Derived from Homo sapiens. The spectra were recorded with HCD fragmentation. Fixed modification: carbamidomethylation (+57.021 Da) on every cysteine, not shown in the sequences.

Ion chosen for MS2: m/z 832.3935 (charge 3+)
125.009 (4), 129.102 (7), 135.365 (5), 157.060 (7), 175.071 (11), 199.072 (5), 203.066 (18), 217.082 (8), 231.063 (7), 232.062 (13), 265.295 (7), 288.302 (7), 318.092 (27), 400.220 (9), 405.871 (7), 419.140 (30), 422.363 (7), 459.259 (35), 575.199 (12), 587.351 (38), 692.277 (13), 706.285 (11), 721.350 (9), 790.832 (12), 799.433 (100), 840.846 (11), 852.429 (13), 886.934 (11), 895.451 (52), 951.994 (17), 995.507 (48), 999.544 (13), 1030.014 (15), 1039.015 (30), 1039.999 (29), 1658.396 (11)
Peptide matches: {"SDDTSSLSSNHDHLTVPDKPAGSK": 0.90}
PTMs: none; Formula: C102H163N31O42; Calculated monoisotopic mass: 2494.1572 Da; Explained intensity: 80%; Precursor neutral mass: 2494.159 Da
Fragment ions:
125.009 4 ?
129.102 7 y1-18
135.365 5 ?
157.060 7 ?
175.071 11 a2
199.072 5 int(DT-18)
203.066 18 b2
217.082 8 int(DT)
231.063 7 int(DD)
232.062 13 ?
265.295 7 ?
288.302 7 ?
318.092 27 b3
400.220 9 y8^2
405.871 7 ?
419.140 30 b4
422.363 7 ?
459.259 35 y5
575.199 12 b6-18
587.351 38 y6
692.277 13 b13^2
706.285 11 b7
721.350 9 ?
790.832 12 b15-17^2
799.433 100 y8
840.846 11 ?
852.429 13 ?
886.934 11 y17-17^2
895.451 52 y17^2
951.994 17 y18^2
995.507 48 y19^2
999.544 13 y10
1030.014 15 y20-18^2
1039.015 30 y20^2
1039.999 29 ?
1658.396 11 ?